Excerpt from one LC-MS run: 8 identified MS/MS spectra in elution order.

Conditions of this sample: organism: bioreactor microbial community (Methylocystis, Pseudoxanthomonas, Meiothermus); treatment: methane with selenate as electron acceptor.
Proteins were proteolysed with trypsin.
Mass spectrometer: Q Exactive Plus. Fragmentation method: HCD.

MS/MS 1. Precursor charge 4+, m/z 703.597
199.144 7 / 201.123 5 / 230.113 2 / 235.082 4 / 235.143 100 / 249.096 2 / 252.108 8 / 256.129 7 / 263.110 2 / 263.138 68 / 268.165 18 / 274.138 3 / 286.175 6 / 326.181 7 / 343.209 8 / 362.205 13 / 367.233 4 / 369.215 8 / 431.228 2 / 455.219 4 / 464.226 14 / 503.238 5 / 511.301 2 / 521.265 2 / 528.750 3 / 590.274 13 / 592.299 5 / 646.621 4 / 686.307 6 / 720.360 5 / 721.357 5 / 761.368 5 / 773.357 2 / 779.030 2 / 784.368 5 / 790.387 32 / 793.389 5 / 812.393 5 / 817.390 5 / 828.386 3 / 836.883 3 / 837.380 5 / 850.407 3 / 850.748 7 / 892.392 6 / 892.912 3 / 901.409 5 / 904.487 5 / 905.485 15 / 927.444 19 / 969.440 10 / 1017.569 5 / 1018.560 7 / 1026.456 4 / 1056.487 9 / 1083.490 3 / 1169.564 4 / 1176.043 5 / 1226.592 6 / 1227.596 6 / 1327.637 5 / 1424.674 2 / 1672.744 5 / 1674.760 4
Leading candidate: VYVVSVLNHQC[Carbamidomethyl]ANTGLEHSLSC[Carbamidomethyl]PAR (99%)
Molecular formula: C119H191N37O38S2 | Theoretical neutral mass: 2810.3592 Da
Fragment assignments:
199.144 7 <internal-VV> / 201.123 5 <internal-SL> / 230.113 2 <n/a> / 235.082 4 <n/a> / 235.143 100 <a2> / 249.096 2 <n/a> / 252.108 8 <internal-NH> / 256.129 7 <n/a> / 263.110 2 <n/a> / 263.138 68 <b2> / 268.165 18 <internal-VVS-18> / 274.138 3 <n/a> / 286.175 6 <internal-VVS> / 326.181 7 <y3-17> / 343.209 8 <y3> / 362.205 13 <b3> / 367.233 4 <n/a> / 369.215 8 <n/a> / 431.228 2 <n/a> / 455.219 4 <y8-18^2> / 464.226 14 <y8^2> / 503.238 5 <y4> / 511.301 2 <n/a> / 521.265 2 <n/a> / 528.750 3 <y9^2> / 590.274 13 <y5> / 592.299 5 <n/a> / 646.621 4 <y17^3> / 686.307 6 <n/a> / 720.360 5 <n/a> / 721.357 5 <n/a> / 761.368 5 <n/a> / 773.357 2 <y7-17> / 779.030 2 <n/a> / 784.368 5 <y21^3> / 790.387 32 <y7> / 793.389 5 <b14^2> / 812.393 5 <n/a> / 817.390 5 <y22^3> / 828.386 3 <n/a> / 836.883 3 <y15^2> / 837.380 5 <y15^2 13C> / 850.407 3 <y23^3> / 850.748 7 <y23^3 13C> / 892.392 6 <y16-17^2> / 892.912 3 <n/a> / 901.409 5 <n/a> / 904.487 5 <n/a> / 905.485 15 <n/a> / 927.444 19 <y8> / 969.440 10 <y17^2> / 1017.569 5 <n/a> / 1018.560 7 <n/a> / 1026.456 4 <y18^2> / 1056.487 9 <y9> / 1083.490 3 <n/a> / 1169.564 4 <y10> / 1176.043 5 <y21^2> / 1226.592 6 <y11> / 1227.596 6 <y11 13C> / 1327.637 5 <y12> / 1424.674 2 <y13-17> / 1672.744 5 <y15> / 1674.760 4 <n/a>

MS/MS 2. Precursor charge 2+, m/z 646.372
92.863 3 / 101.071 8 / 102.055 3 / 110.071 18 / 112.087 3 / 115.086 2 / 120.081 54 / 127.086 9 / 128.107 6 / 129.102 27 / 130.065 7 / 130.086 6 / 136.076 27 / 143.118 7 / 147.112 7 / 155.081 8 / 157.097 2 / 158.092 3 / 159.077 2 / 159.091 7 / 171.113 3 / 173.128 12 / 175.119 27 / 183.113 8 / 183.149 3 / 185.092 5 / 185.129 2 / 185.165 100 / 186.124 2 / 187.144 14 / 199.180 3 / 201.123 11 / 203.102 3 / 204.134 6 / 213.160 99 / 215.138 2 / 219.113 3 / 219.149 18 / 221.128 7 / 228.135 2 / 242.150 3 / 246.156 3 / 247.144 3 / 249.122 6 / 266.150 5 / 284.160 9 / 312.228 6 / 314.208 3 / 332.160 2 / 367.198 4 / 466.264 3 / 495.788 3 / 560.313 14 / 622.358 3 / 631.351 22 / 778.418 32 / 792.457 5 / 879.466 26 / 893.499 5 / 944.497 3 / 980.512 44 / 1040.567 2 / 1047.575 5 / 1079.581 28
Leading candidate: VLVTTFASNIAR (99%)
Molecular formula: C58H98N16O17 | Theoretical neutral mass: 1290.7296 Da
Fragment assignments:
92.863 3 <n/a> / 101.071 8 <n/a> / 102.055 3 <n/a> / 110.071 18 <n/a> / 112.087 3 <imm(R-17)> / 115.086 2 <n/a> / 120.081 54 <imm(F)> / 127.086 9 <n/a> / 128.107 6 <n/a> / 129.102 27 <n/a> / 130.065 7 <n/a> / 130.086 6 <n/a> / 136.076 27 <n/a> / 143.118 7 <n/a> / 147.112 7 <n/a> / 155.081 8 <n/a> / 157.097 2 <n/a> / 158.092 3 <y1-17> / 159.077 2 <internal-AS> / 159.091 7 <n/a> / 171.113 3 <n/a> / 173.128 12 <internal-VT-28> / 175.119 27 <y1> / 183.113 8 <internal-VT-18> / 183.149 3 <n/a> / 185.092 5 <internal-TT-18> / 185.129 2 <internal-IA> / 185.165 100 <a2> / 186.124 2 <n/a> / 187.144 14 <n/a> / 199.180 3 <n/a> / 201.123 11 <internal-VT> / 203.102 3 <internal-TT> / 204.134 6 <n/a> / 213.160 99 <b2> / 215.138 2 <n/a> / 219.113 3 <internal-FA> / 219.149 18 <n/a> / 221.128 7 <internal-TF-28> / 228.135 2 <internal-NI> / 242.150 3 <n/a> / 246.156 3 <y2> / 247.144 3 <n/a> / 249.122 6 <internal-TF> / 266.150 5 <n/a> / 284.160 9 <n/a> / 312.228 6 <b3> / 314.208 3 <internal-LVT> / 332.160 2 <n/a> / 367.198 4 <n/a> / 466.264 3 <n/a> / 495.788 3 <n/a> / 560.313 14 <y5> / 622.358 3 <n/a> / 631.351 22 <y6> / 778.418 32 <y7> / 792.457 5 <n/a> / 879.466 26 <y8> / 893.499 5 <n/a> / 944.497 3 <n/a> / 980.512 44 <y9> / 1040.567 2 <n/a> / 1047.575 5 <n/a> / 1079.581 28 <y10>

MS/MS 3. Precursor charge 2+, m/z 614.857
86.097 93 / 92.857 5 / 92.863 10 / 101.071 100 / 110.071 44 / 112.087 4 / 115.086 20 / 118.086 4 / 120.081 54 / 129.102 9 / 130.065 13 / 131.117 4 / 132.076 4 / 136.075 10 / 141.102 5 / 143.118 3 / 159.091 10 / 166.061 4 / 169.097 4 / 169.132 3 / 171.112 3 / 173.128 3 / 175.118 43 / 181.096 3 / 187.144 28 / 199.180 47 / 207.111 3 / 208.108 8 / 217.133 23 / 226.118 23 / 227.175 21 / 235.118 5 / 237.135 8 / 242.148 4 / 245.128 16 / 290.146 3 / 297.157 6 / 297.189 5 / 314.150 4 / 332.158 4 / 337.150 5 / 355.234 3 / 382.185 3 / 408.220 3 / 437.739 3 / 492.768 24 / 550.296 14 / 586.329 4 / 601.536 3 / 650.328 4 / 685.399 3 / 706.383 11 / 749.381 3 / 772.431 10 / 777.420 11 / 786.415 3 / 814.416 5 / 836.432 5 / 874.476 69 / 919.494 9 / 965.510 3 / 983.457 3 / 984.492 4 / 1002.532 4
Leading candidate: LLQPAGVFLDR (99%)
Molecular formula: C57H93N15O15 | Theoretical neutral mass: 1227.6976 Da
Fragment assignments:
86.097 93 <imm(L/I)> / 92.857 5 <n/a> / 92.863 10 <n/a> / 101.071 100 <imm(Q)> / 110.071 44 <n/a> / 112.087 4 <imm(R-17)> / 115.086 20 <n/a> / 118.086 4 <n/a> / 120.081 54 <imm(F)> / 129.102 9 <n/a> / 130.065 13 <n/a> / 131.117 4 <n/a> / 132.076 4 <n/a> / 136.075 10 <n/a> / 141.102 5 <internal-PA-28> / 143.118 3 <n/a> / 159.091 10 <n/a> / 166.061 4 <n/a> / 169.097 4 <internal-PA> / 169.132 3 <n/a> / 171.112 3 <n/a> / 173.128 3 <n/a> / 175.118 43 <y1> / 181.096 3 <n/a> / 187.144 28 <n/a> / 199.180 47 <a2> / 207.111 3 <n/a> / 208.108 8 <n/a> / 217.133 23 <n/a> / 226.118 23 <internal-QP> / 227.175 21 <b2> / 235.118 5 <n/a> / 237.135 8 <n/a> / 242.148 4 <internal-LQ> / 245.128 16 <n/a> / 290.146 3 <y2> / 297.157 6 <internal-QPA> / 297.189 5 <n/a> / 314.150 4 <n/a> / 332.158 4 <n/a> / 337.150 5 <n/a> / 355.234 3 <b3> / 382.185 3 <n/a> / 408.220 3 <n/a> / 437.739 3 <y8^2> / 492.768 24 <y9-18^2> / 550.296 14 <y4> / 586.329 4 <n/a> / 601.536 3 <n/a> / 650.328 4 <n/a> / 685.399 3 <n/a> / 706.383 11 <y6> / 749.381 3 <n/a> / 772.431 10 <n/a> / 777.420 11 <y7> / 786.415 3 <n/a> / 814.416 5 <n/a> / 836.432 5 <n/a> / 874.476 69 <y8> / 919.494 9 <n/a> / 965.510 3 <n/a> / 983.457 3 <n/a> / 984.492 4 <n/a> / 1002.532 4 <y9>

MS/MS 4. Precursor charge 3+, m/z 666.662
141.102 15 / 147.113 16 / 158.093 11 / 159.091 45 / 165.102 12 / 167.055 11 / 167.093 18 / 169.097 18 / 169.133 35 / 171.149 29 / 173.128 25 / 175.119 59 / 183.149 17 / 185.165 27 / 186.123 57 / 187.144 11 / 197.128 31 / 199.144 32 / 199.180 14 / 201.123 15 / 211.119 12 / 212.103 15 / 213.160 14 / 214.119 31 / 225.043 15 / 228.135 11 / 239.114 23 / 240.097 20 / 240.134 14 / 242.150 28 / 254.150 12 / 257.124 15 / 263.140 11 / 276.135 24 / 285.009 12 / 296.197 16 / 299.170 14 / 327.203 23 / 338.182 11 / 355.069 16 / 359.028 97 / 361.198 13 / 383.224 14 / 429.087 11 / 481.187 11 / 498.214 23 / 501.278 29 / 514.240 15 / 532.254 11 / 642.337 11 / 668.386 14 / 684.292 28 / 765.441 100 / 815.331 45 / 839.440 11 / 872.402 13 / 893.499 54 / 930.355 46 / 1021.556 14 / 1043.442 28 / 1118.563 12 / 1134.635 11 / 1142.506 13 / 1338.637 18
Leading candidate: QQFQKPVVIDMWC[Carbamidomethyl]YR (99%)
Molecular formula: C91H136N24O23S2 | Theoretical neutral mass: 1996.9652 Da
Fragment assignments:
141.102 15 <n/a> / 147.113 16 <n/a> / 158.093 11 <y1-17> / 159.091 45 <imm(W)> / 165.102 12 <n/a> / 167.055 11 <n/a> / 167.093 18 <n/a> / 169.097 18 <n/a> / 169.133 35 <n/a> / 171.149 29 <n/a> / 173.128 25 <n/a> / 175.119 59 <y1> / 183.149 17 <n/a> / 185.165 27 <n/a> / 186.123 57 <n/a> / 187.144 11 <n/a> / 197.128 31 <n/a> / 199.144 32 <n/a> / 199.180 14 <n/a> / 201.123 15 <n/a> / 211.119 12 <n/a> / 212.103 15 <n/a> / 213.160 14 <n/a> / 214.119 31 <n/a> / 225.043 15 <n/a> / 228.135 11 <n/a> / 239.114 23 <b2-18> / 240.097 20 <b2-17> / 240.134 14 <n/a> / 242.150 28 <n/a> / 254.150 12 <n/a> / 257.124 15 <b2> / 263.140 11 <n/a> / 276.135 24 <n/a> / 285.009 12 <n/a> / 296.197 16 <internal-PVV> / 299.170 14 <n/a> / 327.203 23 <n/a> / 338.182 11 <y2> / 355.069 16 <n/a> / 359.028 97 <n/a> / 361.198 13 <n/a> / 383.224 14 <n/a> / 429.087 11 <n/a> / 481.187 11 <y3-17> / 498.214 23 <y3> / 501.278 29 <internal-FQKP> / 514.240 15 <b4-18> / 532.254 11 <b4> / 642.337 11 <b5-18> / 668.386 14 <n/a> / 684.292 28 <y4> / 765.441 100 <n/a> / 815.331 45 <y5> / 839.440 11 <b7-17> / 872.402 13 <n/a> / 893.499 54 <n/a> / 930.355 46 <y6> / 1021.556 14 <n/a> / 1043.442 28 <y7> / 1118.563 12 <n/a> / 1134.635 11 <n/a> / 1142.506 13 <y8> / 1338.637 18 <y10>

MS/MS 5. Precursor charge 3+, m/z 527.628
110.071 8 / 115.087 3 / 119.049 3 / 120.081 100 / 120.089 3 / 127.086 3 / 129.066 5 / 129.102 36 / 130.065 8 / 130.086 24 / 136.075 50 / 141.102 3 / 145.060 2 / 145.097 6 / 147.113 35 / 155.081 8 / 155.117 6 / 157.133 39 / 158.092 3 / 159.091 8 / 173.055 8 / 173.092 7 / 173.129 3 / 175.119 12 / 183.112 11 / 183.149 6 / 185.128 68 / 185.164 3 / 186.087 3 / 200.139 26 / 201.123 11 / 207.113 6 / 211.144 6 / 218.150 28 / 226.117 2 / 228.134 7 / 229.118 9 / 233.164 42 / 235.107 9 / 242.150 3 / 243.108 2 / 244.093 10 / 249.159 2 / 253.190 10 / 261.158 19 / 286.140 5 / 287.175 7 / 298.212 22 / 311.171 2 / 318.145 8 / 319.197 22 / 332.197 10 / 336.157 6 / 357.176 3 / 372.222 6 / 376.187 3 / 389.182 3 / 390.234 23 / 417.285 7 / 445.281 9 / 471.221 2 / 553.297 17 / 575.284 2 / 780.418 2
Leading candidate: IALFIDGANLYATAK (99%)
Molecular formula: C74H117N17O21 | Theoretical neutral mass: 1579.8610 Da
Fragment assignments:
110.071 8 <n/a> / 115.087 3 <n/a> / 119.049 3 <n/a> / 120.081 100 <imm(F)> / 120.089 3 <n/a> / 127.086 3 <n/a> / 129.066 5 <internal-GA> / 129.102 36 <y1-18> / 130.065 8 <n/a> / 130.086 24 <y1-17> / 136.075 50 <imm(Y)> / 141.102 3 <n/a> / 145.060 2 <internal-DG-28> / 145.097 6 <internal-AT-28> / 147.113 35 <y1> / 155.081 8 <internal-AT-18> / 155.117 6 <n/a> / 157.133 39 <a2> / 158.092 3 <internal-AN-28> / 159.091 8 <n/a> / 173.055 8 <internal-DG> / 173.092 7 <internal-AT> / 173.129 3 <n/a> / 175.119 12 <n/a> / 183.112 11 <n/a> / 183.149 6 <n/a> / 185.128 68 <b2> / 185.164 3 <n/a> / 186.087 3 <internal-AN> / 200.139 26 <y2-18> / 201.123 11 <y2-17> / 207.113 6 <internal-YA-28> / 211.144 6 <n/a> / 218.150 28 <y2> / 226.117 2 <n/a> / 228.134 7 <internal-NL> / 229.118 9 <internal-ID> / 233.164 42 <internal-LF-28> / 235.107 9 <internal-YA> / 242.150 3 <n/a> / 243.108 2 <internal-GAN> / 244.093 10 <internal-DGA> / 249.159 2 <n/a> / 253.190 10 <n/a> / 261.158 19 <internal-LF> / 286.140 5 <internal-IDG> / 287.175 7 <n/a> / 298.212 22 <b3> / 311.171 2 <n/a> / 318.145 8 <internal-YAT-18> / 319.197 22 <y3> / 332.197 10 <internal-ALF> / 336.157 6 <internal-YAT> / 357.176 3 <internal-IDGA> / 372.222 6 <y4-18> / 376.187 3 <internal-FID> / 389.182 3 <n/a> / 390.234 23 <y4> / 417.285 7 <a4> / 445.281 9 <b4> / 471.221 2 <n/a> / 553.297 17 <y5> / 575.284 2 <n/a> / 780.418 2 <y7>

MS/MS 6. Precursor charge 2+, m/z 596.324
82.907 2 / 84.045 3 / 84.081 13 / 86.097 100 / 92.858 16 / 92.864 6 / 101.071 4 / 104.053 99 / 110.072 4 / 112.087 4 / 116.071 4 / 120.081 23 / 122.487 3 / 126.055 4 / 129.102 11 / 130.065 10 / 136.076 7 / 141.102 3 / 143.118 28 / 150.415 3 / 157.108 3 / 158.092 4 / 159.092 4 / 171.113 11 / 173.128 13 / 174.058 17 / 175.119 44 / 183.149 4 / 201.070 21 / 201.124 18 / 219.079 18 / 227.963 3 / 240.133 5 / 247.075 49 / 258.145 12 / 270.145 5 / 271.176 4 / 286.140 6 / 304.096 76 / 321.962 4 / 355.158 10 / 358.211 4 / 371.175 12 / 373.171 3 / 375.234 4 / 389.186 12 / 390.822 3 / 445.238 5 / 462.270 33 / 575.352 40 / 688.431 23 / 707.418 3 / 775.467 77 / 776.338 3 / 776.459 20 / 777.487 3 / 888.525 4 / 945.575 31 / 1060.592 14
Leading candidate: MDGLSLISSLR (99%)
Molecular formula: C50H90N14O17S | Theoretical neutral mass: 1190.6329 Da
Fragment assignments:
82.907 2 <n/a> / 84.045 3 <n/a> / 84.081 13 <n/a> / 86.097 100 <imm(L/I)> / 92.858 16 <n/a> / 92.864 6 <n/a> / 101.071 4 <n/a> / 104.053 99 <imm(M)> / 110.072 4 <n/a> / 112.087 4 <imm(R-17)> / 116.071 4 <n/a> / 120.081 23 <n/a> / 122.487 3 <n/a> / 126.055 4 <n/a> / 129.102 11 <n/a> / 130.065 10 <n/a> / 136.076 7 <n/a> / 141.102 3 <n/a> / 143.118 28 <internal-GL-28> / 150.415 3 <n/a> / 157.108 3 <y1-18> / 158.092 4 <y1-17> / 159.092 4 <n/a> / 171.113 11 <internal-GL> / 173.128 13 <internal-LS-28> / 174.058 17 <n/a> / 175.119 44 <y1> / 183.149 4 <n/a> / 201.070 21 <n/a> / 201.124 18 <internal-LS> / 219.079 18 <a2> / 227.963 3 <n/a> / 240.133 5 <internal-GLS-18> / 247.075 49 <b2> / 258.145 12 <internal-GLS> / 270.145 5 <n/a> / 271.176 4 <y2-17> / 286.140 6 <internal-DGL> / 304.096 76 <b3> / 321.962 4 <n/a> / 355.158 10 <n/a> / 358.211 4 <y3-17> / 371.175 12 <n/a> / 373.171 3 <internal-DGLS> / 375.234 4 <y3> / 389.186 12 <n/a> / 390.822 3 <n/a> / 445.238 5 <y4-17> / 462.270 33 <y4> / 575.352 40 <y5> / 688.431 23 <y6> / 707.418 3 <n/a> / 775.467 77 <y7> / 776.338 3 <n/a> / 776.459 20 <n/a> / 777.487 3 <n/a> / 888.525 4 <n/a> / 945.575 31 <y9> / 1060.592 14 <y10>

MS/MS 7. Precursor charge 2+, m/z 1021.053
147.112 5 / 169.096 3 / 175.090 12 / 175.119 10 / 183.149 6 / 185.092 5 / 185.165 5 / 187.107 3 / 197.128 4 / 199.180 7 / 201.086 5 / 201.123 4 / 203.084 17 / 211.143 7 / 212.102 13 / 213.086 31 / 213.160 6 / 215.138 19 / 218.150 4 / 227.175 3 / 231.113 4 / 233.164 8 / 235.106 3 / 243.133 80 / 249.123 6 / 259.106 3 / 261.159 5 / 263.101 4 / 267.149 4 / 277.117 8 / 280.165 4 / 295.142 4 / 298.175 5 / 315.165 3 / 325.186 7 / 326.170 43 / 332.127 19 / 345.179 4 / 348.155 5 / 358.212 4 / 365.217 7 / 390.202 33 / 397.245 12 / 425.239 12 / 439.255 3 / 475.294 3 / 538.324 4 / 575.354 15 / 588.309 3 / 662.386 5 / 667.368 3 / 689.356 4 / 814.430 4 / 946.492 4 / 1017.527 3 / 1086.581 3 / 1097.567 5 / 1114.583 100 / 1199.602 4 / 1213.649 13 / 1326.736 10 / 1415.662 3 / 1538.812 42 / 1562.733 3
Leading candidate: LEFLPDLVPAGSITGNIER (99%)
Molecular formula: C92H149N23O29 | Theoretical neutral mass: 2040.0892 Da
Fragment assignments:
147.112 5 <n/a> / 169.096 3 <internal-PA> / 175.090 12 <n/a> / 175.119 10 <y1> / 183.149 6 <internal-LP-28> / 185.092 5 <internal-PD-28> / 185.165 5 <internal-LV-28> / 187.107 3 <n/a> / 197.128 4 <internal-VP> / 199.180 7 <n/a> / 201.086 5 <n/a> / 201.123 4 <internal-SI> / 203.084 17 <n/a> / 211.143 7 <internal-LP> / 212.102 13 <n/a> / 213.086 31 <internal-PD> / 213.160 6 <internal-LV> / 215.138 19 <a2> / 218.150 4 <n/a> / 227.175 3 <n/a> / 231.113 4 <n/a> / 233.164 8 <internal-FL-28> / 235.106 3 <n/a> / 243.133 80 <b2> / 249.123 6 <internal-EF-28> / 259.106 3 <internal-EF-18> / 261.159 5 <internal-FL> / 263.101 4 <n/a> / 267.149 4 <n/a> / 277.117 8 <internal-EF> / 280.165 4 <n/a> / 295.142 4 <n/a> / 298.175 5 <n/a> / 315.165 3 <n/a> / 325.186 7 <internal-VPAG> / 326.170 43 <internal-LPD> / 332.127 19 <n/a> / 345.179 4 <n/a> / 348.155 5 <n/a> / 358.212 4 <internal-FLP> / 365.217 7 <n/a> / 390.202 33 <b3> / 397.245 12 <n/a> / 425.239 12 <internal-PDLV> / 439.255 3 <internal-LPDL> / 475.294 3 <n/a> / 538.324 4 <n/a> / 575.354 15 <n/a> / 588.309 3 <y5> / 662.386 5 <n/a> / 667.368 3 <n/a> / 689.356 4 <y6> / 814.430 4 <n/a> / 946.492 4 <y9> / 1017.527 3 <y10> / 1086.581 3 <n/a> / 1097.567 5 <n/a> / 1114.583 100 <y11> / 1199.602 4 <n/a> / 1213.649 13 <y12> / 1326.736 10 <y13> / 1415.662 3 <n/a> / 1538.812 42 <y15> / 1562.733 3 <n/a>

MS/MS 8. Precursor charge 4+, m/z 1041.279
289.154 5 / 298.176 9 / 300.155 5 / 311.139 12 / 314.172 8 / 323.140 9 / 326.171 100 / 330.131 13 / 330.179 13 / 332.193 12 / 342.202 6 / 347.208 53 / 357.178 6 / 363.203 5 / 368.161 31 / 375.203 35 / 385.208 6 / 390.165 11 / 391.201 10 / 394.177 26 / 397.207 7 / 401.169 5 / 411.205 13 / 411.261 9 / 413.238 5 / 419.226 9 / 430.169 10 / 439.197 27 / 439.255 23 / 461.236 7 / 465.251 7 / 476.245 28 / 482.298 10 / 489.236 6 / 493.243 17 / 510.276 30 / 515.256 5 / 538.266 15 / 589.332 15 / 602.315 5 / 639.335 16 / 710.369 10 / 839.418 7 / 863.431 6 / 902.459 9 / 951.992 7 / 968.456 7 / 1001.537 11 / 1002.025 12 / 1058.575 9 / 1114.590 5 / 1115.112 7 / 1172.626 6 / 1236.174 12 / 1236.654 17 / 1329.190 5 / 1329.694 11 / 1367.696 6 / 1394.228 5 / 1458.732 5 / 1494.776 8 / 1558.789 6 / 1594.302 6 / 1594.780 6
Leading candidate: FGAVYPEVLAEAEEWGADLIVVGSHRPTMATYLLGSNAK (90%)
Molecular formula: C189H289N47O57S | Theoretical neutral mass: 4161.0881 Da
Fragment assignments:
289.154 5 <n/a> / 298.176 9 <n/a> / 300.155 5 <internal-ADL> / 311.139 12 <n/a> / 314.172 8 <internal-LAE> / 323.140 9 <n/a> / 326.171 100 <internal-PEV> / 330.131 13 <internal-EAE> / 330.179 13 <n/a> / 332.193 12 <y3> / 342.202 6 <internal-EVL> / 347.208 53 <a4> / 357.178 6 <internal-GADL> / 363.203 5 <n/a> / 368.161 31 <n/a> / 375.203 35 <b4> / 385.208 6 <internal-LAEA> / 390.165 11 <internal-YPE> / 391.201 10 <internal-GAVY> / 394.177 26 <n/a> / 397.207 7 <n/a> / 401.169 5 <internal-AEAE> / 411.205 13 <n/a> / 411.261 9 <n/a> / 413.238 5 <internal-EVLA> / 419.226 9 <y4> / 430.169 10 <internal-WGAD> / 439.197 27 <n/a> / 439.255 23 <internal-PEVL> / 461.236 7 <n/a> / 465.251 7 <n/a> / 476.245 28 <y5> / 482.298 10 <n/a> / 489.236 6 <internal-VYPE> / 493.243 17 <n/a> / 510.276 30 <y10-18^2> / 515.256 5 <n/a> / 538.266 15 <b5> / 589.332 15 <y6> / 602.315 5 <n/a> / 639.335 16 <internal-PEVLAE> / 710.369 10 <n/a> / 839.418 7 <n/a> / 863.431 6 <b8> / 902.459 9 <y17^2> / 951.992 7 <y18^2> / 968.456 7 <n/a> / 1001.537 11 <y19^2> / 1002.025 12 <n/a> / 1058.575 9 <n/a> / 1114.590 5 <n/a> / 1115.112 7 <n/a> / 1172.626 6 <n/a> / 1236.174 12 <y24^2> / 1236.654 17 <n/a> / 1329.190 5 <y25^2> / 1329.694 11 <y25^2 13C> / 1367.696 6 <n/a> / 1394.228 5 <n/a> / 1458.732 5 <n/a> / 1494.776 8 <n/a> / 1558.789 6 <n/a> / 1594.302 6 <n/a> / 1594.780 6 <n/a>